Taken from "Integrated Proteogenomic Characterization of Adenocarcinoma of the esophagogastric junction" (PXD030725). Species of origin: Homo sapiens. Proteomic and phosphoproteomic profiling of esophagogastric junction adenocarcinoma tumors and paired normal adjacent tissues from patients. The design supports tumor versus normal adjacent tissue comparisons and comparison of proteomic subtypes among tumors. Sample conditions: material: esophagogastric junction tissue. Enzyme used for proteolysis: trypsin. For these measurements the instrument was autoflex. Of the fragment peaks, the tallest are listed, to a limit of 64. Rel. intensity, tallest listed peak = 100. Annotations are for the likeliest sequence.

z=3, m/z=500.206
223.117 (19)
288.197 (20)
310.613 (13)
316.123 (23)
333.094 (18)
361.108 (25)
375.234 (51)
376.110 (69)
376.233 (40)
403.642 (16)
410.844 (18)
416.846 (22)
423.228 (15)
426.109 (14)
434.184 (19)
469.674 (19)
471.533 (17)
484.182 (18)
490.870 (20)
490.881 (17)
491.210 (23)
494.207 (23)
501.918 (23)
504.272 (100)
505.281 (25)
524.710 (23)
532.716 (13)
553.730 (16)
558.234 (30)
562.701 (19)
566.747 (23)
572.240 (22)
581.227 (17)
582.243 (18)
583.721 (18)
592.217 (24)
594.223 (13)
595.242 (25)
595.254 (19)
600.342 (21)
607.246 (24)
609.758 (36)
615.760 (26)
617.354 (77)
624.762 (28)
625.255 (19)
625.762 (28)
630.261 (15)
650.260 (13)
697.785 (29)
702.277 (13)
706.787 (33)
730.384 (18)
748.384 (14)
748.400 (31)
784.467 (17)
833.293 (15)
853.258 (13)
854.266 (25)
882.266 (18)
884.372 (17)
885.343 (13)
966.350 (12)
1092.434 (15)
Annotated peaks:
288.197 → y2
375.234 → y3
504.272 → y4
617.354 → y5
748.400 → y6
532.716 → y8^2
624.762 → y10^2
416.846 → y10^3
882.266 → b7
600.342 → y5-17
730.384 → y6-18
572.240 → y9-18^2
615.760 → y10-18^2
697.785 → y11-17^2
854.266 → a7
494.207 → p-18^3
Rank 1: SYSPYDMLESIR and a calcium ion in place of two protons (+37.947 Da), position not fixed by the fragments - good, 90%
Observed mass: 1497.596 Da